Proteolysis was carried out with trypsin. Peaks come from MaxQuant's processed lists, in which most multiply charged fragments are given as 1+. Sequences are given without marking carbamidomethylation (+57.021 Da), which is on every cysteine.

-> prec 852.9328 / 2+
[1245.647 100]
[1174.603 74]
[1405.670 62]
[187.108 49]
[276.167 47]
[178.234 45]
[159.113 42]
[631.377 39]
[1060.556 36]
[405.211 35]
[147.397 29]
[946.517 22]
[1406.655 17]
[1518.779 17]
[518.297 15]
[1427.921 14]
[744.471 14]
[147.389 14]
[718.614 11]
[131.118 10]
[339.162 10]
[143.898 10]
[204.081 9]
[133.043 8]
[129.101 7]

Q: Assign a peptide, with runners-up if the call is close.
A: SVLCANNSDILIETR [99%]

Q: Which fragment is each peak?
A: {"y2": 276.167, "y3": 405.211, "y4": 518.297, "y5": 631.377, "y6": 744.471, "y8": 946.517, "y9": 1060.556, "y10": 1174.603, "y11": 1245.647, "y12": 1405.670, "y13": 1518.779, "b2": 187.108, "a2": 159.113, "imm. C(cam)": 133.043}

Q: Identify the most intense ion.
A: At m/z 1245.647: y11, corresponding to the last 11 residues (ANNSDILIETR), charge 1+.

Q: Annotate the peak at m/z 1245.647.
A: The identity of the m/z 1245.647 peak is y11: the last 11 residues (ANNSDILIETR), charge 1+.

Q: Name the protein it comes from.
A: Inositol 1,4,5-trisphosphate receptor (LOC118280811, A0A9R0DYJ4, Spodoptera frugiperda), residues 641 to 655 (shared; other genes: 2).